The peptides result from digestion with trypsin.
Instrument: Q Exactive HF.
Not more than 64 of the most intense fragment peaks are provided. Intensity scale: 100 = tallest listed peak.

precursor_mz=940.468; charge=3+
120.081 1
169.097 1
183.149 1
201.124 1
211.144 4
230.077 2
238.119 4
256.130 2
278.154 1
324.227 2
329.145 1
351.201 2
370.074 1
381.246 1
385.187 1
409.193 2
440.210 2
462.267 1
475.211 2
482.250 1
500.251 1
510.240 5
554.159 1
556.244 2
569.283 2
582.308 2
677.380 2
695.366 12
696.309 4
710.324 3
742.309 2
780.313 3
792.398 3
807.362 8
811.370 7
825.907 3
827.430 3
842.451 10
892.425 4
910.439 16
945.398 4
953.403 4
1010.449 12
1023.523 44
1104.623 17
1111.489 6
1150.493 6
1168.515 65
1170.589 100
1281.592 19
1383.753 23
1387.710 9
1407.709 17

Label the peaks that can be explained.
mz,ion
1170.589,b(10)
1168.515,y(10)
1023.523,b(9)
1281.592,y(11)
1407.709,b(13)-H2O
910.439,b(8)
1010.449,y(8)
811.370,b(7)
1150.493,y(10)-H2O
1111.489,y(9)
510.240,y(4)
892.425,b(8)-H2O
238.119,internal PAS-H2O
710.324,b(6)
409.193,y(3)
256.130,internal PAS
556.244,y(9) 2+
230.077,b(2)
278.154,y(2)
120.081,Imm-F
201.124,internal TV
169.097,internal PA
329.145,b(3)

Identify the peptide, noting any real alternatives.
  DNVPFHTVIFPASLIGTGEQWTMMK, very high, 99%

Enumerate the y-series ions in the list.
y2, y3, y4, y8, y9, y10 and y11.

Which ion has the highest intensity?
m/z 1170.589, ion b(10), the first 10 residues (DNVPFHTVIF), charge 1+.

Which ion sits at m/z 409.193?
That peak, m/z 409.193, is y(3): the last 3 residues (MMK), charge 1+.